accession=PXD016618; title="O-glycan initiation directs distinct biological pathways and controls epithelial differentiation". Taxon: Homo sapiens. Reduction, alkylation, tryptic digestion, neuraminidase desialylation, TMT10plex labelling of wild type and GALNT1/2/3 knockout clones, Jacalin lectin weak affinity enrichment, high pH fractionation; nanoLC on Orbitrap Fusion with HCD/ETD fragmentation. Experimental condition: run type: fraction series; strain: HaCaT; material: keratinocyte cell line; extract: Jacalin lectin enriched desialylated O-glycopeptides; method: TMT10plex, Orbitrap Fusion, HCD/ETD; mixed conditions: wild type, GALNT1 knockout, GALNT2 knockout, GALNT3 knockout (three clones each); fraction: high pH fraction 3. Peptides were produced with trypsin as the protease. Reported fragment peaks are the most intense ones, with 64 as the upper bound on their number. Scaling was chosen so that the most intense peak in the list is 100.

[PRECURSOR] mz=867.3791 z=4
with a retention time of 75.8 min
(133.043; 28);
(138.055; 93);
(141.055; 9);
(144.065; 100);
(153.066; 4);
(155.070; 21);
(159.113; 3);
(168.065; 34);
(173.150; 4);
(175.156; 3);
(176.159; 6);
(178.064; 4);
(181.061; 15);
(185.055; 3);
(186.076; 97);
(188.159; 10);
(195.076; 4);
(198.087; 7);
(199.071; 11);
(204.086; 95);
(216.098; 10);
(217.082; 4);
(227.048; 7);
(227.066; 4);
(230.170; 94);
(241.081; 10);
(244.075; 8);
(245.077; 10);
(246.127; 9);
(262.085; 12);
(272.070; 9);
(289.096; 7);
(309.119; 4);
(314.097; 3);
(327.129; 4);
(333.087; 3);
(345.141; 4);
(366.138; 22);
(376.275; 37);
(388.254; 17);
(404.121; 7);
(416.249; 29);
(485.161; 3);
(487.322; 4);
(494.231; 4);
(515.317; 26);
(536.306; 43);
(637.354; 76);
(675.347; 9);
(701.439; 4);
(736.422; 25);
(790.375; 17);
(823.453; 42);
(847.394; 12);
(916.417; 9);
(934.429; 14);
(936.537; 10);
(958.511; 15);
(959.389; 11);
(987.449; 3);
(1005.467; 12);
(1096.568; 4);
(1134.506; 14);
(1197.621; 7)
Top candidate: [TMT6plex]-WVC[Carbamidomethyl]DGSAEC[Carbamidomethyl]QDGSDESQETC[Carbamidomethyl]LSVTC[Carbamidomethyl]K[TMT6plex]
Conf.: high
PTMs: a TMT 6/10/11-plex tag on the N-terminus, carbamidomethylation on C3, carbamidomethylation on C9, carbamidomethylation on C20, carbamidomethylation on C25 and a TMT 6/10/11-plex tag on K26; Elemental formula: C133[13C]8H222N36[15N]2O55S4; Calculated monoisotopic mass: 3465.4835 Da; Precursor error: +1.1 ppm; Share of listed intensity explained: 46%; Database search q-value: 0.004; Species: Homo sapiens; Measured neutral mass: 3465.487 Da; Order not shown by the fragments: C9-E18
Interpreted peaks:
(133.043; 28) <Imm-C(cam)>;
(138.055; 93) <?>;
(141.055; 9) <?>;
(144.065; 100) <?>;
(153.066; 4) <?>;
(155.070; 21) <?>;
(159.113; 3) <?>;
(168.065; 34) <?>;
(173.150; 4) <?>;
(175.156; 3) <?>;
(176.159; 6) <?>;
(178.064; 4) <?>;
(181.061; 15) <?>;
(185.055; 3) <?>;
(186.076; 97) <?>;
(188.159; 10) <?>;
(195.076; 4) <?>;
(198.087; 7) <internal GSA-H2O>;
(199.071; 11) <?>;
(204.086; 95) <?>;
(216.098; 10) <internal GSA>;
(217.082; 4) <?>;
(227.048; 7) <?>;
(227.066; 4) <?>;
(230.170; 94) <tag ion>;
(241.081; 10) <?>;
(244.075; 8) <?>;
(245.077; 10) <?>;
(246.127; 9) <?>;
(262.085; 12) <?>;
(272.070; 9) <?>;
(289.096; 7) <?>;
(309.119; 4) <?>;
(314.097; 3) <?>;
(327.129; 4) <internal ESQ-H2O>;
(333.087; 3) <internal C[Carbamidomethyl]DG>;
(345.141; 4) <internal ESQ>;
(366.138; 22) <?>;
(376.275; 37) <y1>;
(388.254; 17) <a1>;
(404.121; 7) <internal C[Carbamidomethyl]QD>;
(416.249; 29) <b1>;
(485.161; 3) <?>;
(487.322; 4) <a2>;
(494.231; 4) <?>;
(515.317; 26) <b2>;
(536.306; 43) <y2>;
(637.354; 76) <y3>;
(675.347; 9) <b3>;
(701.439; 4) <?>;
(736.422; 25) <y4>;
(790.375; 17) <b4>;
(823.453; 42) <y5>;
(847.394; 12) <b5>;
(916.417; 9) <b6-H2O>;
(934.429; 14) <b6>;
(936.537; 10) <y6>;
(958.511; 15) <?>;
(959.389; 11) <?>;
(987.449; 3) <b7-H2O>;
(1005.467; 12) <b7>;
(1096.568; 4) <y7>;
(1134.506; 14) <b8>;
(1197.621; 7) <y8>